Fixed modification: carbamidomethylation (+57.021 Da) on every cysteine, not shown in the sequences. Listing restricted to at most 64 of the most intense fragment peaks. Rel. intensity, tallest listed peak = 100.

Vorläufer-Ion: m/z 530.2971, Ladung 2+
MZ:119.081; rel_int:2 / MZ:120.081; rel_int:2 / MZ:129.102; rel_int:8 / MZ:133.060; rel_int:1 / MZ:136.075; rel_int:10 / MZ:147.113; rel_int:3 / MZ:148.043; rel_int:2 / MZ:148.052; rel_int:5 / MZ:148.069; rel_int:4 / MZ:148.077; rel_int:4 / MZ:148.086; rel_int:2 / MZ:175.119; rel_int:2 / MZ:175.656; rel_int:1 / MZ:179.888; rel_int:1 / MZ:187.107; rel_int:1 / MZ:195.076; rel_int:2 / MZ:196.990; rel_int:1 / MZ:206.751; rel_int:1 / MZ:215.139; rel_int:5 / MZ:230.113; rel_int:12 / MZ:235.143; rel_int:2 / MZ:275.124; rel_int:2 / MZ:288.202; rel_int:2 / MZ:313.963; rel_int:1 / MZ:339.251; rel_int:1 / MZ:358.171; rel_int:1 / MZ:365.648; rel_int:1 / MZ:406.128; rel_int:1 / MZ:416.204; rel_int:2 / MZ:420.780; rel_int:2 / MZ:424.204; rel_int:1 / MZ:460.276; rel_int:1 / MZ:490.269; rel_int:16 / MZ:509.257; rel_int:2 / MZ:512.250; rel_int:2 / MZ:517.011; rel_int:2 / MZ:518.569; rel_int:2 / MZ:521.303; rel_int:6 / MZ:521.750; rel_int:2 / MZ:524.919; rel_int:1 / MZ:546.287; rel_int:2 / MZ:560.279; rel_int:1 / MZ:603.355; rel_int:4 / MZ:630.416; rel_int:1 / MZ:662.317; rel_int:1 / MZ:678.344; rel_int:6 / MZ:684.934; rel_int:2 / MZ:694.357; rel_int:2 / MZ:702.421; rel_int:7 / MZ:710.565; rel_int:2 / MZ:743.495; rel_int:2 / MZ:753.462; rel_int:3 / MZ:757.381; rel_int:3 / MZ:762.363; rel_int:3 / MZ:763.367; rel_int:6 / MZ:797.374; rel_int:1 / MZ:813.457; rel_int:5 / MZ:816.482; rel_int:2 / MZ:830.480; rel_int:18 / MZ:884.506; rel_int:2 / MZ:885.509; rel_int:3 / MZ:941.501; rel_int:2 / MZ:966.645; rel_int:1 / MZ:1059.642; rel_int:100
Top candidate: TQQVIPM(ox)VK
Confidence: very high, 99%
Chemical formula: C46H82N12O14S
Monoisotopic mass: 1058.5794 Da
Precursor error: +0.2 ppm
Matched intensity: 25%
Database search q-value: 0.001
Taxon: Mus musculus
Measured neutral mass: 1058.580 Da
Peak identities: y1-H2O 129.102 | y1 147.113 | b2 230.113 | b3 358.171 | y4 490.269 | y5 603.355 | y6 702.421 | y7-NH3 813.457 | y7 830.480

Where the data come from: Derived from Mus musculus. Short-term expanded CD4+ T cells were lysed in n-dodecyl-β-maltoside buffer. Affinity purification was on Strep-Tactin beads with D-biotin elution, then tryptic digestion. Analysis was on an Orbitrap Fusion Lumos using DDA HCD for the spectral library and SWATH-MS for quantification. Conditions of this sample: material: CD4+ effector T cells; extract: Strep-Tactin affinity purification of PD-1 complexes. Cleaved with trypsin. The spectra were recorded on Orbitrap Fusion Lumos. Where isotope peaks gave a fragment's charge, it was converted to its singly charged m/z.